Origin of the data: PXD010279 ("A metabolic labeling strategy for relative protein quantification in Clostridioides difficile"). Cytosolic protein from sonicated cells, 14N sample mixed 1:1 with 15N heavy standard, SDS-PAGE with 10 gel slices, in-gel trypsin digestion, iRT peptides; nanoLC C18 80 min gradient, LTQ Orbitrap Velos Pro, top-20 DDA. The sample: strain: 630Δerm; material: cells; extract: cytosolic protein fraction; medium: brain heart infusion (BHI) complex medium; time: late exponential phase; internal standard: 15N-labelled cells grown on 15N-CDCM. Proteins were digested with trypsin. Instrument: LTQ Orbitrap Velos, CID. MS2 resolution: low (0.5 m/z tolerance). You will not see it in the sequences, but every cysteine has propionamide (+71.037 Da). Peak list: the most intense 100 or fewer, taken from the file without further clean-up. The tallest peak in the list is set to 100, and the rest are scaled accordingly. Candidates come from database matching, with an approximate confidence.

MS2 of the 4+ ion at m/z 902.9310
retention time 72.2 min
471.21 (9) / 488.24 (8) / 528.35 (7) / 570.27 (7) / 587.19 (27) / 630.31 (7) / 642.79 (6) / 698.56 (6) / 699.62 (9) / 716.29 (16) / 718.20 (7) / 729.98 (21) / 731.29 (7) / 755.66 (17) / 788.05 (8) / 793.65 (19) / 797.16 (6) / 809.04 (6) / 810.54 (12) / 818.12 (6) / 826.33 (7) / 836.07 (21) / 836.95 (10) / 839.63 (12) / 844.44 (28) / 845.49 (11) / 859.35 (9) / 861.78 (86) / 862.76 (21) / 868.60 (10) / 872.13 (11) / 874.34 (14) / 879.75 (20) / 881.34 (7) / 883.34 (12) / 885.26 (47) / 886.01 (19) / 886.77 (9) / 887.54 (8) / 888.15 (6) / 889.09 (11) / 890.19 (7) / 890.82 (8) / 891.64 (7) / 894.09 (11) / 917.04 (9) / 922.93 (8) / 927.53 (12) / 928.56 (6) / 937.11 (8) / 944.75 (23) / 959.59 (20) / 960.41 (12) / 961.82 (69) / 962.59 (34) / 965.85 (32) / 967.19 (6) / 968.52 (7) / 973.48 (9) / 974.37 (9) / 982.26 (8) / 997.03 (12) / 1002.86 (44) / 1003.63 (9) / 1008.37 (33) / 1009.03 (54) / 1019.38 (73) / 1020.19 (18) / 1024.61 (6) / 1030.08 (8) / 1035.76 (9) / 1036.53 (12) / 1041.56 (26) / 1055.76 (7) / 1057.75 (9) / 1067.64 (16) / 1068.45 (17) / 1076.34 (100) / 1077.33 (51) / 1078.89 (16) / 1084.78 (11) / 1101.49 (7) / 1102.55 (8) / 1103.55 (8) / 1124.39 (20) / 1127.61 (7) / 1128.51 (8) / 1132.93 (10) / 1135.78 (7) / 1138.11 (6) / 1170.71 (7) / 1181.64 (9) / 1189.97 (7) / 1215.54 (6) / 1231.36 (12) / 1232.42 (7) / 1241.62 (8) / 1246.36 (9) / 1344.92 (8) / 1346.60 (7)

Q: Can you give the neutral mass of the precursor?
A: Computed: 3607.695 Da. Method: (m/z − 1.00728) × 4.

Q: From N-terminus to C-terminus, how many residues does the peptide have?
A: 31 residues in total.

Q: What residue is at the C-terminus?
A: K, that is, lysine.

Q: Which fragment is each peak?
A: 471.21 = y4-NH3 or b4-NH3 | 488.24 = y4 or b4 | 528.35 = y9²⁺ | 570.27 = b5-NH3 | 587.19 = b5 | 716.29 = b6 | 731.29 = y6 | 755.66 = y13²⁺ or y20³⁺ | 793.65 = y21³⁺ | 826.33 = b7-H2O | 844.44 = b7 or b14²⁺ | 861.78 = y15²⁺ | 879.75 = y23³⁺ | 927.53 = y8 | 928.56 = y8+i | 944.75 = b16²⁺ | 961.82 = y17²⁺ | 973.48 = b8 | 1008.37 = y26³⁺ | 1019.38 = y18²⁺ | 1041.56 = b18-H2O²⁺ or y27³⁺ | 1055.76 = y9 | 1076.34 = y19²⁺ | 1102.55 = b9 | 1132.93 = y20²⁺ | 1170.71 = y10 | 1231.36 = b10 | 1232.42 = b10+i

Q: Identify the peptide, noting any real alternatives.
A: DNEEVEQEEENLNDISPDIILDKPVENNQVK, 0.99

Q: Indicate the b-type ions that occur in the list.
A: b5, b6, b8, b9, b10 and b16.